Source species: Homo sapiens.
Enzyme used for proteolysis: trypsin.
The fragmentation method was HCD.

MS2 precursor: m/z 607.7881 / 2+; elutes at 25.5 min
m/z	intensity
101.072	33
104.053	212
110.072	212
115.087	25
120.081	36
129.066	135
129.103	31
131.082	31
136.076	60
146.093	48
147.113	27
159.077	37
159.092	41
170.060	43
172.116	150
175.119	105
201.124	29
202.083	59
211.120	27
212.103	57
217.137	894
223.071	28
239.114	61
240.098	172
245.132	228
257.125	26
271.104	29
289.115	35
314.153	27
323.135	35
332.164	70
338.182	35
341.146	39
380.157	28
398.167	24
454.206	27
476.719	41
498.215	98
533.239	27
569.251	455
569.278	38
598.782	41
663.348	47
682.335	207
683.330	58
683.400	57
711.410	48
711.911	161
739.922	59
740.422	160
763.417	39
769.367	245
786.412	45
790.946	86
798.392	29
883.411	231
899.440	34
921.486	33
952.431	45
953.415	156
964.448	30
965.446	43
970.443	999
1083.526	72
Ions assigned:
ion	m/z
y(1)	175.119
y(2)	338.182
y(3)	498.215
y(4)	569.251
y(5)	682.335
y(6)	769.367
y(7)	883.411
y(8)	970.443
y(9)	1083.526
b(2)	245.132
b(3)	332.164
b(5)	533.239
y(8)-H2O	952.431
y(8)-NH3	953.415
y(8)-H2O^2	476.719
b(3)-H2O	314.153
a(2)	217.137
parent-H2O^2	598.782
internal LS	201.124
internal SN	202.083
internal SNS-H2O	271.104
internal SNS	289.115
M immonium	104.053
Y immonium	136.076
Likeliest peptide: MLSNSIAC(cam)YR (high, 99%)
Modifications: carbamidomethylation on C8 | Chemical formula: C50H83N15O16S2 | Error: +2.7 ppm | Source protein: Tigger transposable element-derived protein 1 (TIGD1, Q96MW7) | Protein positions: 522-531 | Measured neutral mass: 1213.562 Da | Order not shown by the fragments: none